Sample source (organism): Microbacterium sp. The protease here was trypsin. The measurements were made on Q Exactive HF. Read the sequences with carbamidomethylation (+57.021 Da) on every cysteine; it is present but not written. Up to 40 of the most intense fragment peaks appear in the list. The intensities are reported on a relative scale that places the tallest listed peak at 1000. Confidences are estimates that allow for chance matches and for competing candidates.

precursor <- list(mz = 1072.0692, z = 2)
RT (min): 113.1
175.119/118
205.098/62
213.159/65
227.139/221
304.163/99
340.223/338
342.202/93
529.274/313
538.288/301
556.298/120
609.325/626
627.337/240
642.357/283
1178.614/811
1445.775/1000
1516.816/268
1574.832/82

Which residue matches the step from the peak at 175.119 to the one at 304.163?
Peak-to-peak difference 129.044; matches glutamate (E), residue mass 129.043.

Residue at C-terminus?
R (arginine).

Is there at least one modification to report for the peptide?
Yes, it bears acetylation on the N-terminus.

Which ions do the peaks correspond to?
175.119 → y_1
304.163 → y_2
529.274 → y_4
642.357 → y_5
1178.614 → y_11
1445.775 → y_14
1516.816 → y_15
227.139 → b_2
340.223 → b_3
556.298 → b_5
627.337 → b_6
538.288 → b_5-H2O
609.325 → b_6-H2O
342.202 → int LLD

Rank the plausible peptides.
(+42.01)-ALLDTAAPAVPLGGPDLPQER - confident